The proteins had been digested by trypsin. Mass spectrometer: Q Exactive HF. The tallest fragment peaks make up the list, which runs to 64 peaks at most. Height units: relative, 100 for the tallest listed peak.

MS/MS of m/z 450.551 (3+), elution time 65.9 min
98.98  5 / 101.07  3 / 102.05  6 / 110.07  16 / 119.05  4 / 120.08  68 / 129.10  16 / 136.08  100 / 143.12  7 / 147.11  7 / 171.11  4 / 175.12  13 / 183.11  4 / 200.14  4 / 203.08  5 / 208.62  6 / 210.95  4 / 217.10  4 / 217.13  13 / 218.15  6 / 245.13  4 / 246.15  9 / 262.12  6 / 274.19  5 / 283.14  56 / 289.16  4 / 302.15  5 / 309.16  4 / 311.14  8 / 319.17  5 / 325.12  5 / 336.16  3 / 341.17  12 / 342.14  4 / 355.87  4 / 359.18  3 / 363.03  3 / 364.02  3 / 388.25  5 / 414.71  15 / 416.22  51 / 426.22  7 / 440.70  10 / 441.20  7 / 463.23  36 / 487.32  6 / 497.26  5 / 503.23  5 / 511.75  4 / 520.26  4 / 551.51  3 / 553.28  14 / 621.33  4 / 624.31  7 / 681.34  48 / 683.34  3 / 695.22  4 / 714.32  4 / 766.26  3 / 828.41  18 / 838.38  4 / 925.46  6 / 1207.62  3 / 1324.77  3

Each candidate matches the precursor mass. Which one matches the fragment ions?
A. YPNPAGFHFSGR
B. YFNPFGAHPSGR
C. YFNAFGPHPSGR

Candidate B: YFNPFGAHPSGR. Match counts for b and y ions: 3 for A, 13 for B and 9 for C.

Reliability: very strong
Ion assignments: 136.08 -> Imm-Y; 120.08 -> Imm-F; 283.14 -> a2+; 416.22 -> y4+; 681.34 -> y7+; 463.23 -> y9++; 828.41 -> y8+; 110.07 -> Imm-H; 414.71 -> y8++; 553.28 -> y5+; 217.13 -> PF-CO internal; 175.12 -> y1+; 341.17 -> y7++; 311.14 -> b2+; 208.62 -> y4++; 262.12 -> FN internal; 925.46 -> y9+; 302.15 -> PFG internal; 319.17 -> y3+; 245.13 -> PF internal; 520.26 -> y10++